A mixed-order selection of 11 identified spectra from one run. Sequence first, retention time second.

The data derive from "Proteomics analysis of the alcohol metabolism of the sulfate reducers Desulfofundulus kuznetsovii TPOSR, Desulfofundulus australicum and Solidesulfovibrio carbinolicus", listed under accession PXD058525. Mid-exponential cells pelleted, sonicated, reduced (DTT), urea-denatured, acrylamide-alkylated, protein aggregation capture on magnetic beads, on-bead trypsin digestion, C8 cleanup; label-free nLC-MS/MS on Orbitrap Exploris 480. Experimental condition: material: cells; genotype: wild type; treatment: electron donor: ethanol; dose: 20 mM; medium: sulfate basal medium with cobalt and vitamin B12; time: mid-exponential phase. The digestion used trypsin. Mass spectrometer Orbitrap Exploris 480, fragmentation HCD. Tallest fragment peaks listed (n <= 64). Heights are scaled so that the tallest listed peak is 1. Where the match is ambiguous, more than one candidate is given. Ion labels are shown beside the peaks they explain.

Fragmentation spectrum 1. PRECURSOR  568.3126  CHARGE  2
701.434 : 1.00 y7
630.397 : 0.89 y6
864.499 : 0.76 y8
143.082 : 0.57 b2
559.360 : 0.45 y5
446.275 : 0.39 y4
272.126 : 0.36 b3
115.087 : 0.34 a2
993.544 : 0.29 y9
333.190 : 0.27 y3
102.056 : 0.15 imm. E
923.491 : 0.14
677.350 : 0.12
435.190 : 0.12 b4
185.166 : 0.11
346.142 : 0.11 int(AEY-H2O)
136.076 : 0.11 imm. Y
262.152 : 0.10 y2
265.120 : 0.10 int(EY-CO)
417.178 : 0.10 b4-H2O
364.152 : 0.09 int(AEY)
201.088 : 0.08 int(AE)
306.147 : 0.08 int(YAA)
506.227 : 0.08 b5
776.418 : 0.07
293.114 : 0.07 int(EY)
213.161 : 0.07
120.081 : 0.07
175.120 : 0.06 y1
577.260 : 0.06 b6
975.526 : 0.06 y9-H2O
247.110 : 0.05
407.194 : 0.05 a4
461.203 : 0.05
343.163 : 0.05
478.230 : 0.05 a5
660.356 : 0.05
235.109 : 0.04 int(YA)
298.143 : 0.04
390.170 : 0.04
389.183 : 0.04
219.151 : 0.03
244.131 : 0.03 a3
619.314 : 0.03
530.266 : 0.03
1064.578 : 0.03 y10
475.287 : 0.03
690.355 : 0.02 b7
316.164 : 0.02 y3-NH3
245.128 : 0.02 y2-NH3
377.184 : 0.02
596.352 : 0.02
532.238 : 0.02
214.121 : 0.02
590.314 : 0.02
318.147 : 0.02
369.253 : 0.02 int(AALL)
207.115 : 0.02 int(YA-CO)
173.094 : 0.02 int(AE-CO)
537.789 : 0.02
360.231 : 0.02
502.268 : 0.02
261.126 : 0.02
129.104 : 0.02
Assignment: AAEYAALLASR
Match probability: 99%
Other contenders: none
Recorded at 26.2 min

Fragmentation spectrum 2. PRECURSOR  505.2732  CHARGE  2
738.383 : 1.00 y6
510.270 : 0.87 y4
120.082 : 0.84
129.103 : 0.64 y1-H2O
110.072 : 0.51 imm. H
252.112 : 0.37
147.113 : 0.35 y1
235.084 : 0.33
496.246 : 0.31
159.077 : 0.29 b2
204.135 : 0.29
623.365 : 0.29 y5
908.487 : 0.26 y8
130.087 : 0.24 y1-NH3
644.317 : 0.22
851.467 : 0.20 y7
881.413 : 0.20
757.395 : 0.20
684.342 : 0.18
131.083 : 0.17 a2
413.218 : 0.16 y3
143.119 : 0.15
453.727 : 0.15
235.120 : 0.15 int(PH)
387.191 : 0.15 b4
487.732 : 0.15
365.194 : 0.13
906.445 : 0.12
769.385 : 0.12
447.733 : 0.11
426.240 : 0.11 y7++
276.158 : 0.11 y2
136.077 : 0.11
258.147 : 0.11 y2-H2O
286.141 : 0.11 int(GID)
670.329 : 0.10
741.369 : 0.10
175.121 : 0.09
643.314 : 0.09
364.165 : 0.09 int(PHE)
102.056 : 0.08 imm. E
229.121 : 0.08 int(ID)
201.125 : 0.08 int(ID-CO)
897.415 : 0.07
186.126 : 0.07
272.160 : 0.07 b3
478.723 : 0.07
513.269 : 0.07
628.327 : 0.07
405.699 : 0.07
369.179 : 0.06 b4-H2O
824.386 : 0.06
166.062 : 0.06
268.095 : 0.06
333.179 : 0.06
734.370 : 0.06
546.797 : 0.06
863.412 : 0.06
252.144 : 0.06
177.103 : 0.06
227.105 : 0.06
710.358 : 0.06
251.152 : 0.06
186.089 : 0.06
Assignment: TGIDLPHEK
Match probability: 99%
Other contenders: none
Another precursor seems to contribute: NHLFYEGK, 2+, precursor 504.25. Ions: 204.135: y2, 252.112: b2, 333.179: y3, 365.194: b3, 496.246: y4, 643.314: y5
Recorded at 13.6 min

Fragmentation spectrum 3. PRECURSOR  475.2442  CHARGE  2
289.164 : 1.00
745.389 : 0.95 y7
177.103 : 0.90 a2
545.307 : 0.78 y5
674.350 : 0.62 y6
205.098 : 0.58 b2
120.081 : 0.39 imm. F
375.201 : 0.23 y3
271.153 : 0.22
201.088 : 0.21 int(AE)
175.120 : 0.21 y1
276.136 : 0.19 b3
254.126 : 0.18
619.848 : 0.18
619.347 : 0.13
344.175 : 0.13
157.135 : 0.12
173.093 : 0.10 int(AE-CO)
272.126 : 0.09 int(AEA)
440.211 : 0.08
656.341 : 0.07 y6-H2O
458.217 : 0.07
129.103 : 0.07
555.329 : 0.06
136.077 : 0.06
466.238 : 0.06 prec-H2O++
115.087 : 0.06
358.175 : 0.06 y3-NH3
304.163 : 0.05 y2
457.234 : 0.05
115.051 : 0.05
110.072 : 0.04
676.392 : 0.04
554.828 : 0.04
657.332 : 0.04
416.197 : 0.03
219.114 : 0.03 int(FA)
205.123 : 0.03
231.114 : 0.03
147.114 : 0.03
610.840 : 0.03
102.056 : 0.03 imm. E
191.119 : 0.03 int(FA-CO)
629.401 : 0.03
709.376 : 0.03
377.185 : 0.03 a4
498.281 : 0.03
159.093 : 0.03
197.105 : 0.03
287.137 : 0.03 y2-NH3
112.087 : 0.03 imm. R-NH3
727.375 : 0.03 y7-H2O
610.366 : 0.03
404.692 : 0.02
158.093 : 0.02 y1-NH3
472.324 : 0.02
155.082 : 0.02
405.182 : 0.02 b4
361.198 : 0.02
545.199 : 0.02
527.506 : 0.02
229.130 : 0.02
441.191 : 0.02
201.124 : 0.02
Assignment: GFAEAVAER
Match probability: 99%
Other contenders: none
Recorded at 16.5 min

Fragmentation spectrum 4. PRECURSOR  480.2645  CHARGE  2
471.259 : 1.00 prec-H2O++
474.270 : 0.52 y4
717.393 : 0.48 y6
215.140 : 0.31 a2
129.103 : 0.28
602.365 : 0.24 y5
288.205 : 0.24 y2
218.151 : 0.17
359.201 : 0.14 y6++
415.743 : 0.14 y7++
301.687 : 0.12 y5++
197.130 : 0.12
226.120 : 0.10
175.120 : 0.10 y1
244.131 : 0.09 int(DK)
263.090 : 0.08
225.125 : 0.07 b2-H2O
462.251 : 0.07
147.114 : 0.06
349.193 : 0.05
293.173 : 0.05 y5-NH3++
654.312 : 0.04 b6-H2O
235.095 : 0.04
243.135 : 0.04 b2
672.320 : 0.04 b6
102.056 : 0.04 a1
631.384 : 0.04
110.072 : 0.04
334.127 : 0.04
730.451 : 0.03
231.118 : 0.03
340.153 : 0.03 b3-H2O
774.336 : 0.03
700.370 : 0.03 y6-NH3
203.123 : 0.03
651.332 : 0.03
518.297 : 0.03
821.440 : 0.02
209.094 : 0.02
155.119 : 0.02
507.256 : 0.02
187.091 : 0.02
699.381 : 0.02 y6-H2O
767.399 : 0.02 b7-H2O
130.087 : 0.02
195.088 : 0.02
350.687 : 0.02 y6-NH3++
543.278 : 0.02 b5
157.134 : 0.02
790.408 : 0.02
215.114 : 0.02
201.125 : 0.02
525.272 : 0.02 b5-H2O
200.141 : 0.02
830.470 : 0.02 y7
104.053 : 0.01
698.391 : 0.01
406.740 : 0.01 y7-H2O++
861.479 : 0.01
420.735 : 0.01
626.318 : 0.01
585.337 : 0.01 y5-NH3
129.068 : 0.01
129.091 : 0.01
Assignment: ELDKGELR
Match probability: 99%
Other contenders: none
Recorded at 8.7 min

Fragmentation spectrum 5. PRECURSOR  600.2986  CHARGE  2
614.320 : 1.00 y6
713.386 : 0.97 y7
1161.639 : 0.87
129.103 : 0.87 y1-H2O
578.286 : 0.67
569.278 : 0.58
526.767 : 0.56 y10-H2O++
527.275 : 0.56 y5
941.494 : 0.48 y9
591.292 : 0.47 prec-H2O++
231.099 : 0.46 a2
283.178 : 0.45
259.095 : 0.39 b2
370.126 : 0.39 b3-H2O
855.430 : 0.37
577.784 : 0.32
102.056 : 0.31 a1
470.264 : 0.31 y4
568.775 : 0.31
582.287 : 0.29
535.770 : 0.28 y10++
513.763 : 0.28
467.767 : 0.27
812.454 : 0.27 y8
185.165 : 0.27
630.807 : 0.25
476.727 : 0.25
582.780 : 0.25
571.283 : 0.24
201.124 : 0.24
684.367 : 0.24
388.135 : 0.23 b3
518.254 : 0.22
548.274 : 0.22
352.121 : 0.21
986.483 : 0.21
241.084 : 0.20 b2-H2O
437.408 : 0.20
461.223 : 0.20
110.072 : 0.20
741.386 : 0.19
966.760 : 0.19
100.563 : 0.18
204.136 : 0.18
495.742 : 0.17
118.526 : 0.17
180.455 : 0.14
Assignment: EEEVVSGPPEK
Match probability: 99%
Other contenders: none
Recorded at 11.3 min

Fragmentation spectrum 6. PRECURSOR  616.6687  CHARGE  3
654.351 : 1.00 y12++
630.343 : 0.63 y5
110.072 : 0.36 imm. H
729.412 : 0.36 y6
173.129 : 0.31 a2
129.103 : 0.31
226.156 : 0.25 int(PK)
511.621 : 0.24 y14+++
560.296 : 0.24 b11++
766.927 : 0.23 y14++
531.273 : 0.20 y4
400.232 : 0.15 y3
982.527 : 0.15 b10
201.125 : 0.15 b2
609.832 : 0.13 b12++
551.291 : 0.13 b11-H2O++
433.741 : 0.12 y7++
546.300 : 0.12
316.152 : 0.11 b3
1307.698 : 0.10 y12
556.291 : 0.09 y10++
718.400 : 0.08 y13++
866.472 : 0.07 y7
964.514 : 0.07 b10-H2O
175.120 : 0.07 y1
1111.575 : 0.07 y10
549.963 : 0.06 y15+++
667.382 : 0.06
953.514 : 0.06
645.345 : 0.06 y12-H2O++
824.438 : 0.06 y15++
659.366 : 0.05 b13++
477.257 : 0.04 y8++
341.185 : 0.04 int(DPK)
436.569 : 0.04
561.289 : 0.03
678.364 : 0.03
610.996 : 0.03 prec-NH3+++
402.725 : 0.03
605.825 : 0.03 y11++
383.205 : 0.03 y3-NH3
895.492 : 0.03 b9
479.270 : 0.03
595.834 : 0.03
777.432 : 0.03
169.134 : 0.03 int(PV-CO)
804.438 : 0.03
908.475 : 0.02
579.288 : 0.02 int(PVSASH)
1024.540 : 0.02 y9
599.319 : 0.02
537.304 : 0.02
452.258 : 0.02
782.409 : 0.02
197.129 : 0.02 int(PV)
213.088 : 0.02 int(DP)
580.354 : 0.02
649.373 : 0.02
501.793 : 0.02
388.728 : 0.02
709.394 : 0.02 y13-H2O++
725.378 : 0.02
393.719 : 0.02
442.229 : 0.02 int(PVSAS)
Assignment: SLDPKPVSASHVVMPQR
Match probability: 99%
Other contenders: none
Recorded at 15.3 min

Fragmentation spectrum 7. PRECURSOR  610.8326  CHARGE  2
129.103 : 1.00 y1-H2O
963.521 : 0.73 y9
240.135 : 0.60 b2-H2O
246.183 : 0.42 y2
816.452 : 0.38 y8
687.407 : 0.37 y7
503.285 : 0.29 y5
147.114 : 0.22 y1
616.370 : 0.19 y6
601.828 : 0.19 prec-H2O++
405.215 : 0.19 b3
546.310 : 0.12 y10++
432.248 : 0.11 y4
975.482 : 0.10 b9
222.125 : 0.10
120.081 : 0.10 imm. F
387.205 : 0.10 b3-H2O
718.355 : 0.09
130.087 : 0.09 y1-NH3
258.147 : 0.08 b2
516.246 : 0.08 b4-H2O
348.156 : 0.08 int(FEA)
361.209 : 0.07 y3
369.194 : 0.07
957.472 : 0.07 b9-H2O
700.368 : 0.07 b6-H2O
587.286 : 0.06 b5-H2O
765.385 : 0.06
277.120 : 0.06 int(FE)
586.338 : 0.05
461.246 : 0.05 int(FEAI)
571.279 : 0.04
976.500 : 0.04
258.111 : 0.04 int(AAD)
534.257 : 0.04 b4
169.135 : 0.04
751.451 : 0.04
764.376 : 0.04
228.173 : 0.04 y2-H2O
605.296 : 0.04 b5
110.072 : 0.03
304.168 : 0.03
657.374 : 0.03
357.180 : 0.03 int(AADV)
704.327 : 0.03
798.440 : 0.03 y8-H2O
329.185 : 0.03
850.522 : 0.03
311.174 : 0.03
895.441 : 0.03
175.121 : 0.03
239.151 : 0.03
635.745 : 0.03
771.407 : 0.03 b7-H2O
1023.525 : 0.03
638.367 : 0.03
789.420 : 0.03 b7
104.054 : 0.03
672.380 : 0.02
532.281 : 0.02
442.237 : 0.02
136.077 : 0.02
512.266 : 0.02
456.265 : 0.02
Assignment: EKFEAIAADVK
Match probability: 99%
Other contenders: none
Recorded at 18.3 min

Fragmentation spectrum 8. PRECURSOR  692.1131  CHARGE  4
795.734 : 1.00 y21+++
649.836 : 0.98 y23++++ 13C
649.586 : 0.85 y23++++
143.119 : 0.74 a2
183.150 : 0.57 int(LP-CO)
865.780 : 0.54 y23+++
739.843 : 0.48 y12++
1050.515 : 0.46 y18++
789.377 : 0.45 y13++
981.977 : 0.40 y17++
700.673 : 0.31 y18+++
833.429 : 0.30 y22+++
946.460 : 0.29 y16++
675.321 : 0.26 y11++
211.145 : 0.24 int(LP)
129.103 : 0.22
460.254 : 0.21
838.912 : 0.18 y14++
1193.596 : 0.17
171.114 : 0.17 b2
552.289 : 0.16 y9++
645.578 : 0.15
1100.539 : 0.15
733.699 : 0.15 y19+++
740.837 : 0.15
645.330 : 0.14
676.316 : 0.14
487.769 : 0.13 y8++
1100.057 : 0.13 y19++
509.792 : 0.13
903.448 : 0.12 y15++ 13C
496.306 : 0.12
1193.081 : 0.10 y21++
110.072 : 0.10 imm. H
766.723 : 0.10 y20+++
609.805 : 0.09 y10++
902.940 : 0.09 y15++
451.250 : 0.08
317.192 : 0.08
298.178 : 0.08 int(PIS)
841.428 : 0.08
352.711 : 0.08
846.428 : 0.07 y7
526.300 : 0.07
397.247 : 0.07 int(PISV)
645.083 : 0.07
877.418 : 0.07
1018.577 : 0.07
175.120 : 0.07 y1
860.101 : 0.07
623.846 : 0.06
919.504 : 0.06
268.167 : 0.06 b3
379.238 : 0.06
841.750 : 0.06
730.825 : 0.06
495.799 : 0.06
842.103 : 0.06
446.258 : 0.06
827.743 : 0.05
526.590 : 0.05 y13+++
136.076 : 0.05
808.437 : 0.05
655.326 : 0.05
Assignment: GLPISVVHASQVVEMDEKPSEAMRR
Match probability: 99%
Other contenders: none
Recorded at 25.7 min

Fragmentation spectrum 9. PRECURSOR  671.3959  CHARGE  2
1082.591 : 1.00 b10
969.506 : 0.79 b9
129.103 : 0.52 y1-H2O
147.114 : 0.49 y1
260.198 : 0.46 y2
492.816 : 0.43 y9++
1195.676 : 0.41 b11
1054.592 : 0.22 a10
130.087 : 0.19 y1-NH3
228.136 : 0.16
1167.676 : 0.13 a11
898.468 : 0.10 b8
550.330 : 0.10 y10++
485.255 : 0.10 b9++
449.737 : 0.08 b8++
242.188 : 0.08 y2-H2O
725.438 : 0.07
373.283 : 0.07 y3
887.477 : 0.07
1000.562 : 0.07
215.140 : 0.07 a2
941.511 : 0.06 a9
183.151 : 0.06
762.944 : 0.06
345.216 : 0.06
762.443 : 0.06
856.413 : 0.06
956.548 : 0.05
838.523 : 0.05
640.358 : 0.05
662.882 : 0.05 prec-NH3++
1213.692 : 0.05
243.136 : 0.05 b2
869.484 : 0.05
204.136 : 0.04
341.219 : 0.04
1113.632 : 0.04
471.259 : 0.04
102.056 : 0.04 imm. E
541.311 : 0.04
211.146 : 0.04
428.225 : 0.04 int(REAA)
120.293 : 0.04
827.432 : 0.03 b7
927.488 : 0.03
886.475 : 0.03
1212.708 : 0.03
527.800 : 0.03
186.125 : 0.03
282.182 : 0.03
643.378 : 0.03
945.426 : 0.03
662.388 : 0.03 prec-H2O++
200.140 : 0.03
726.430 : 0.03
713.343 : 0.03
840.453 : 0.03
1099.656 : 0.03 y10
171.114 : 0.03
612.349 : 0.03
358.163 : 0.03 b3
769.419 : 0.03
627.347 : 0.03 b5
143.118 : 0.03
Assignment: IEDLREAAAILK
Match probability: 99%
Other contenders: none
Recorded at 27.4 min

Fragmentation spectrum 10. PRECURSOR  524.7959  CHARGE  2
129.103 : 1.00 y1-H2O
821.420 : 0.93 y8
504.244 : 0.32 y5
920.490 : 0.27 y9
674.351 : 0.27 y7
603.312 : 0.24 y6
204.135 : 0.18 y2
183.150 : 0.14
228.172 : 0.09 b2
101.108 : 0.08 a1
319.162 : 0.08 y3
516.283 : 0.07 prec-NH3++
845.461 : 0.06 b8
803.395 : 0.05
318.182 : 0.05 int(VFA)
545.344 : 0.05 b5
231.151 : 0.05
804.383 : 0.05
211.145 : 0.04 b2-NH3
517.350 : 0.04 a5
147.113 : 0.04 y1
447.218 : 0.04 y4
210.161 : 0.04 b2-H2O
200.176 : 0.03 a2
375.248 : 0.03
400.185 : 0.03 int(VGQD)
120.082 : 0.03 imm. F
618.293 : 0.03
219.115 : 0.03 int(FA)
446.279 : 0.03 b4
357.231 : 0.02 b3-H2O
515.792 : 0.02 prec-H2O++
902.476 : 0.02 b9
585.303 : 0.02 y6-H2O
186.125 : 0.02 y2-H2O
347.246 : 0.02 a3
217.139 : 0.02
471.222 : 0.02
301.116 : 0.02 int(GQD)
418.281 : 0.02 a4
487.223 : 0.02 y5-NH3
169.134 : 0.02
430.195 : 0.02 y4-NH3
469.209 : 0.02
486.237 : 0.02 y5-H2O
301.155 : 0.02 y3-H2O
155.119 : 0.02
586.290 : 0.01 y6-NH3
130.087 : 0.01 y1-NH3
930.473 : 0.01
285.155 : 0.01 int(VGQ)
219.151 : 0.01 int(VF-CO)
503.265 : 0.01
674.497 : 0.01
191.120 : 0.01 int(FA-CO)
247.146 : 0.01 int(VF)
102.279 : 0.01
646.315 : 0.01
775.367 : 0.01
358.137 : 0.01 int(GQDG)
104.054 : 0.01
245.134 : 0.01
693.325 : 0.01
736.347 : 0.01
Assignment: KVFAVGQDGK
Match probability: 99%
Other contenders: none
Recorded at 9.6 min

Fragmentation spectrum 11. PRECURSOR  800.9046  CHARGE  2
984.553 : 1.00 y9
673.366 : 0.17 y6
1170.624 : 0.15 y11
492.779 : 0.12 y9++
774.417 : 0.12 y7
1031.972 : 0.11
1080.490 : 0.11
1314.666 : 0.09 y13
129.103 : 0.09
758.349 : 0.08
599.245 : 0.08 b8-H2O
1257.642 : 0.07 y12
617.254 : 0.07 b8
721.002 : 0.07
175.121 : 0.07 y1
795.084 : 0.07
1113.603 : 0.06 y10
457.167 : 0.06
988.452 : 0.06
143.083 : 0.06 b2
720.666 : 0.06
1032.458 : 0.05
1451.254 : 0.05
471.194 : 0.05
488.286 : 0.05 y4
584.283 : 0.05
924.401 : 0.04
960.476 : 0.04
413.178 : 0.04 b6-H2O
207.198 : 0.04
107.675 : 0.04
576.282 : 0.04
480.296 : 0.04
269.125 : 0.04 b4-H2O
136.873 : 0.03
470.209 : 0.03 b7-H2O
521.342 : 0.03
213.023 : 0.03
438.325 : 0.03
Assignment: AAGSGSGEPLTGQALER
Match probability: 99%
Other contenders: none
Recorded at 17.5 min